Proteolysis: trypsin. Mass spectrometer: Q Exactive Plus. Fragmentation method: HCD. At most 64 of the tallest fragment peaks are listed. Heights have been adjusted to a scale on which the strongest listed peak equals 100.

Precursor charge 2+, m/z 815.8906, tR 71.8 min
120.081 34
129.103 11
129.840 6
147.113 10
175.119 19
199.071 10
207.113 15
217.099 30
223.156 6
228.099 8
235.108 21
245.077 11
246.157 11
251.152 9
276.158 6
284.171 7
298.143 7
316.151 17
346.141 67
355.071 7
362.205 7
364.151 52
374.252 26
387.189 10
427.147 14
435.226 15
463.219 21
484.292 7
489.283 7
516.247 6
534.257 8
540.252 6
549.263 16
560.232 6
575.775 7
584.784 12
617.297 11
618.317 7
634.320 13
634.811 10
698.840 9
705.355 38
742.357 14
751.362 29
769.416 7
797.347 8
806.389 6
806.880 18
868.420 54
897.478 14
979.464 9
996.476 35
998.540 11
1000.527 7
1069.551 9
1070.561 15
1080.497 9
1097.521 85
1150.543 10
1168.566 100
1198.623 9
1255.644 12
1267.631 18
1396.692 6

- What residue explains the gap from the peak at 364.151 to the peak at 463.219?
  gap=99.068; residue=valine (V); residue mass=99.068

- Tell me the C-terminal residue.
  Arginine, written R.

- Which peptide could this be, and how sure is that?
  {"FSEVATQYSEDKAR": "high"}

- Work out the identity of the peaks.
  1168.566	y10
1097.521	y9
346.141	b3-H2O
868.420	y7
364.151	b3
705.355	y6
996.476	y8
120.081	immonium F
217.099	b2-H2O
374.252	y3
235.108	b2
463.219	b4
175.119	y1
1267.631	y11
806.880	prec-H2O^2
316.151	SEV internal
549.263	y9^2
435.226	a4
207.113	a2
742.357	y13^2
634.320	y11^2
584.784	y10^2
245.077	ED internal
617.297	b6-H2O
246.157	y2
387.189	SEVA internal
1150.543	y10-H2O
1080.497	y9-NH3
698.840	y12^2
534.257	b5
618.317	y5
489.283	y4
298.143	SEV-H2O internal
575.775	y10-H2O^2
516.247	b5-H2O

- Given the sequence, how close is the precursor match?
  Theoretical m/z = 815.8890, thus error = +2.0 ppm.

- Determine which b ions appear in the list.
  b2, b3, b4 and b5.